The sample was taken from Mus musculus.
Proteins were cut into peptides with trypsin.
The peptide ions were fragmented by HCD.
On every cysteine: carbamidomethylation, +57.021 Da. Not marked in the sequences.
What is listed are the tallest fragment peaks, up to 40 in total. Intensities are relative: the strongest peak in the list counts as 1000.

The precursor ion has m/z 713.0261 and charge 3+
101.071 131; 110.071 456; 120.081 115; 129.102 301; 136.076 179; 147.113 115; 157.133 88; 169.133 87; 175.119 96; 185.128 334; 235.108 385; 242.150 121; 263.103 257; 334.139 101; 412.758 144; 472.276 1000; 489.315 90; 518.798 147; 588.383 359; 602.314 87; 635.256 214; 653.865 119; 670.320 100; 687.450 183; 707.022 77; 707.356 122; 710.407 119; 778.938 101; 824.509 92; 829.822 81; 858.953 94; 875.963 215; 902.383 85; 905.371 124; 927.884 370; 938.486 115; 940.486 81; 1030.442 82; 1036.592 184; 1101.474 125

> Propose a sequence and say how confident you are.
#1 DFASCHLAQAPN(+0.98)HVVVSRK (confidence 98%)

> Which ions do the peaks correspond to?
101.071 = immonium Q; 110.071 = immonium H; 120.081 = immonium F; 129.102 = y1-H2O; 147.113 = y1; 157.133 = int LA-CO; 185.128 = int LA; 235.108 = a2; 263.103 = b2; 334.139 = b3; 412.758 = y7++; 489.315 = y4; 518.798 = y9++; 588.383 = y5; 653.865 = y12++; 687.450 = y6; 707.022 = p-H2O+++; 707.356 = p-NH3+++; 710.407 = y13++; 778.938 = y14++; 824.509 = y7; 858.953 = y15++; 902.383 = b8; 1030.442 = b9; 1036.592 = y9; 1101.474 = b10

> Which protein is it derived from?
Serotransferrin (Tf, Q921I1), residues 593 to 611; the same sequence is also encoded elsewhere (other genes: 1).